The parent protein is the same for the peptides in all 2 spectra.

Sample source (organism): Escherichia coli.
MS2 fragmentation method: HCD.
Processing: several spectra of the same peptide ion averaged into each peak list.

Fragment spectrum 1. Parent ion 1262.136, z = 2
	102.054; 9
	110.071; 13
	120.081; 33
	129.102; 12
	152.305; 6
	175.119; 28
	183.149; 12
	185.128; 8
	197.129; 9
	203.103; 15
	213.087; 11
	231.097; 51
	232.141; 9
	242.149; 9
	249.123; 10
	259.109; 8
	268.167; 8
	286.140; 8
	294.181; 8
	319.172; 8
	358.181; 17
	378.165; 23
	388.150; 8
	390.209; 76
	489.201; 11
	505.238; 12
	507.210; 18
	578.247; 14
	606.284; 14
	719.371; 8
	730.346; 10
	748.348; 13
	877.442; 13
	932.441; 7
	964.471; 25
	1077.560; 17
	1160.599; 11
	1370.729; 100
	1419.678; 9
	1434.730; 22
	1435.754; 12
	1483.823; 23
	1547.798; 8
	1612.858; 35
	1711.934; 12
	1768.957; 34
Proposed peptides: {"TEFEALGVELPIM(ox)ISGTITDASGR": 0.99}
Fragment assignments: [(175.119, "y1"), (232.141, "y2"), (319.172, "y3"), (390.209, "y4"), (505.238, "y5"), (606.284, "y6"), (719.371, "y7"), (877.442, "y9"), (964.471, "y10"), (1077.560, "y11"), (1434.730, "y14"), (1547.798, "y15"), (231.097, "b2"), (378.165, "b3"), (507.210, "b4"), (578.247, "b5"), (748.348, "b7"), (1160.599, "y12-CH4SO"), (1370.729, "y14-CH4SO"), (1483.823, "y15-CH4SO"), (1612.858, "y16-CH4SO"), (1711.934, "y17-CH4SO"), (1768.957, "y18-CH4SO"), (213.087, "b2-H2O"), (489.201, "b4-H2O"), (730.346, "b7-H2O"), (203.103, "a2"), (185.128, "internal AL"), (242.149, "internal ALG"), (286.140, "internal GVE"), (358.181, "internal PIM(ox)"), (102.054, "E immonium"), (120.081, "F immonium"), (1435.754, "y14 isotope")]

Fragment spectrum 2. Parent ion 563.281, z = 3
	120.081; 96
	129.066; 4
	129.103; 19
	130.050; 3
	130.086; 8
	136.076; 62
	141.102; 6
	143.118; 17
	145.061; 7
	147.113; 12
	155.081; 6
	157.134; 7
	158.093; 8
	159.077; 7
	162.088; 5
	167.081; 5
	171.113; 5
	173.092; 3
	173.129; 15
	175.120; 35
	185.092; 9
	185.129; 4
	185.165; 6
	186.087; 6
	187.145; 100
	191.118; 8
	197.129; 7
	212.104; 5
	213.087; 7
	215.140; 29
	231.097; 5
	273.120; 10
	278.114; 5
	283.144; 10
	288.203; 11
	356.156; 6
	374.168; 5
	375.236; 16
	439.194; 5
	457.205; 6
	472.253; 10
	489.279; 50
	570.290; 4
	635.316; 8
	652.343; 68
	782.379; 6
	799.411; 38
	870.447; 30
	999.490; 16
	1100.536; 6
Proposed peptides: {"TLSGQTTEAFYNSLR": 0.99}
Fragment assignments: [(175.120, "y1"), (288.203, "y2"), (375.236, "y3"), (489.279, "y4"), (652.343, "y5"), (799.411, "y6"), (870.447, "y7"), (999.490, "y8"), (1100.536, "y9"), (215.140, "b2"), (158.093, "y1-NH3"), (472.253, "y4-NH3"), (635.316, "y5-NH3"), (782.379, "y6-NH3"), (197.129, "b2-H2O"), (570.290, "b6-H2O"), (187.145, "a2"), (145.061, "internal SG"), (186.087, "internal GQ"), (213.087, "internal TE-H2O"), (231.097, "internal TE"), (273.120, "internal SGQ"), (278.114, "internal YN"), (374.168, "internal SGQT"), (120.081, "F immonium"), (136.076, "Y immonium")]

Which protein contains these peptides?
Methionine synthase (metH, P13009).

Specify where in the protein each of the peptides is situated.
TEFEALGVELPIMISGTITDASGR (198-221), TLSGQTTEAFYNSLR (222-236).

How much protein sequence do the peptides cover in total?
Coverage = 39/1227 residues = 3%.